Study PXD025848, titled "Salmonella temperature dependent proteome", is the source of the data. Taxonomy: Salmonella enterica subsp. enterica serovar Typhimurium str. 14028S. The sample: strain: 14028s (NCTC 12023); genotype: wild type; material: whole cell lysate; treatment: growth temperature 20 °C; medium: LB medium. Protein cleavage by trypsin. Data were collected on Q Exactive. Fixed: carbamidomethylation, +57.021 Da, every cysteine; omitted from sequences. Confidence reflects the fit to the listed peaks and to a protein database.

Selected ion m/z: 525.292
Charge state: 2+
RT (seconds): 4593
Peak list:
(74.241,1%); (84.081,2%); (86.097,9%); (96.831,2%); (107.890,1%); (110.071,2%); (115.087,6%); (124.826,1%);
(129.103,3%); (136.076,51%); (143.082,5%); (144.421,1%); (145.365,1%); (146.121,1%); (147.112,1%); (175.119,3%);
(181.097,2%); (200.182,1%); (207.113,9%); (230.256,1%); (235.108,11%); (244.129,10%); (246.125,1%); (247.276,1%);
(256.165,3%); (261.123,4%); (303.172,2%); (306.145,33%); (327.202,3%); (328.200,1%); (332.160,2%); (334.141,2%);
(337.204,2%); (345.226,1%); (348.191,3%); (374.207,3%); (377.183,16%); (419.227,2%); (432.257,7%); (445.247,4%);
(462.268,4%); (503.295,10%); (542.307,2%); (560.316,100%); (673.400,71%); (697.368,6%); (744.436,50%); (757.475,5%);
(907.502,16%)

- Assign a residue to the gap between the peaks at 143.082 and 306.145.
  Taking the difference yields 163.063, in agreement with tyrosine (Y), residue mass 163.063.

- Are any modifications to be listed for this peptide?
  No modification to report.

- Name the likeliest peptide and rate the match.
  AAYALGASLGR
Confidence: 0.99

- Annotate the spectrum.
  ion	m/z
immonium L/I	86.097
a2	115.087
immonium Y	136.076
b2	143.082
y1	175.119
int(AY-CO)	207.113
int(AY)	235.108
b3	306.145
y3-NH3	328.200
y7^2	337.204
y3	345.226
int(YAL)	348.191
b4	377.183
int(AYAL)	419.227
y4	432.257
y9-H2O^2	445.247
y5	503.295
y6-H2O	542.307
y6	560.316
y7	673.400
y8	744.436
y9	907.502

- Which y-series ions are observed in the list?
  y1, y3, y4, y5, y6, y7, y8 and y9.

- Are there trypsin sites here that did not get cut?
  No missed sites.

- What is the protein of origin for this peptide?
  Peptidyl-prolyl cis-trans isomerase (fkpA, A0A0F6B7Q0, Salmonella typhimurium), residues 48 to 58; it is shared, with other genes numbering 8.